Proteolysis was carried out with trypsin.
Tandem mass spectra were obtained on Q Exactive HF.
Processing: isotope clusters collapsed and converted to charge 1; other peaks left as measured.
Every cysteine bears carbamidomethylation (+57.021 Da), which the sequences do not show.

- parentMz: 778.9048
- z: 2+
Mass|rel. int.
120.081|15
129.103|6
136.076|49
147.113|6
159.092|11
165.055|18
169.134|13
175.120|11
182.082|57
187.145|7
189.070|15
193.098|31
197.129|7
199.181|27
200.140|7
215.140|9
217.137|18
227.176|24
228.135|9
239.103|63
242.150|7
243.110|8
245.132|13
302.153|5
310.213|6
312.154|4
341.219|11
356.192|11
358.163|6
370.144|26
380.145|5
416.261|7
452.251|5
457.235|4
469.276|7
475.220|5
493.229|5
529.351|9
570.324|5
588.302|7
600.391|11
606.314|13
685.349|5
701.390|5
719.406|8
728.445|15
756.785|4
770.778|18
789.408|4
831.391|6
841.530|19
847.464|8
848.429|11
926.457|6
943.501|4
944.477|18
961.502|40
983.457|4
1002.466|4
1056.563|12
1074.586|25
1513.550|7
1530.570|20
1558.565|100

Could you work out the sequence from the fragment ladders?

The neutral mass of the precursor (m/z 778.9048, 2+) is 1555.795 Da.

From the C-terminus, the y series, with water plus one proton (19.018) as its origin:
y1 182.082: +163.064 = Y
y2 239.103: +57.021 = G
y3 370.144: +131.041 = M
Beyond the last y ion, up to the whole peptide (MH+): 1186.66 = an open gap

Take a proton (1.007) as the start and read the b series from the N-terminus:
b2 227.176: +226.169 = a gap consistent with L/I + L/I
b ion 606.314: +379.138 = an open gap
b ion 719.406: +113.092 = L/I
b ion 847.464: +128.058 = Q
b ion 961.502: +114.038 = N
b ion 1074.586: +113.084 = L/I

Given the precursor mass, the b ion at 1074.586 and the y ion at 370.144 break bonds that are 113.08 apart: L/I

Sequence with mass gaps: [226.169 Da][379.138 Da]LQNLLMGY. L stands for leucine or isoleucine, which have the same mass.

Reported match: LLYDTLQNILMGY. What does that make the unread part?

The gap of 226.169 is LL, calculated 226.168.
The gap of 379.138 is YDT, calculated 379.138.
Peptide mass: 1555.796 Da (calculated).

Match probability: 99%
Fragment assignments: 182.082 y1+, 239.103 y2+, 370.144 y3+, 227.176 b2+, 606.314 b5+, 719.406 b6+, 847.464 b7+, 961.502 b8+, 1074.586 b9+, 588.302 b5-H2O+, 701.390 b6-H2O+, 944.477 b8-NH3+, 199.181 a2+, 187.145 int. TL-CO, 189.070 int. MG, 197.129 int. TL-H2O, 200.140 int. NI-CO, 215.140 int. TL, 217.137 int. LM-CO, 228.135 int. NI, 242.150 int. LQ, 243.110 int. QN, 245.132 int. LM, 302.153 int. LMG, 341.219 int. NIL, 356.192 int. LQN, 380.145 int. YDT, 469.276 int. LQNI, 493.229 int. LYDT, 136.076 imm Y